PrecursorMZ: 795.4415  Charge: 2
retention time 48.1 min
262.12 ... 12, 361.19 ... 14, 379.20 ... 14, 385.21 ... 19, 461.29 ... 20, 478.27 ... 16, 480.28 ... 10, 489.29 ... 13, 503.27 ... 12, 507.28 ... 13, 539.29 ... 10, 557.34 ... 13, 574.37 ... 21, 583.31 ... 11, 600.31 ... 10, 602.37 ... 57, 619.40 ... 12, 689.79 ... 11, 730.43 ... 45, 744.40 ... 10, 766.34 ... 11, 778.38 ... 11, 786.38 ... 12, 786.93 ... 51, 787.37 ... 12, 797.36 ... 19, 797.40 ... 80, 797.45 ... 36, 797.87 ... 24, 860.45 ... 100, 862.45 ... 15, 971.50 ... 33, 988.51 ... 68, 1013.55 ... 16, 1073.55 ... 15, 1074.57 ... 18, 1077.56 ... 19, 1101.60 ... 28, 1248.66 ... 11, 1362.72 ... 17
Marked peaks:
* 379.20 = y(3) +TMK
* 478.27 = y(4) +V
* 860.45 = y(8)
* 988.51 = y(9) +Q
* 1101.60 = y(10) +I
* 1248.66 = y(11) +F
* 1362.72 = y(12) +N
* 489.29 = b(4)
* 602.37 = b(5) +I
* 730.43 = b(6) +Q
* 1013.55 = b(9) +PGE
* 507.28 = b(9)(2+)
* 361.19 = y(3)-18
* 971.50 = y(9)-17
* 461.29 = a(4)
* 574.37 = a(5)
* 786.93 = precursor-17(2+)
* 262.12 = int. NF
* 583.31 = int. PGEVVT
Best candidate: KVNFIQPGEVVTMK - 99%
Elemental formula: C72H120N18O20S; Monoisotopic mass: 1588.8647 Da; Precursor mass error: +2.4 ppm; Cleavages seen: 8 of 13; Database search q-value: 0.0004; Precursor neutral mass: 1588.868 Da; Residues the ladder does not order: K1-V2, P7-E9, T12-K14

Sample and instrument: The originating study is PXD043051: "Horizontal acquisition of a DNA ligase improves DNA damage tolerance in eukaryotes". In terms of species, the sample is from Adineta vaga. Recorded for this sample: material: whole animal soluble protein extract. Proteins were proteolysed with trypsin. Instrument = timsTOF Pro.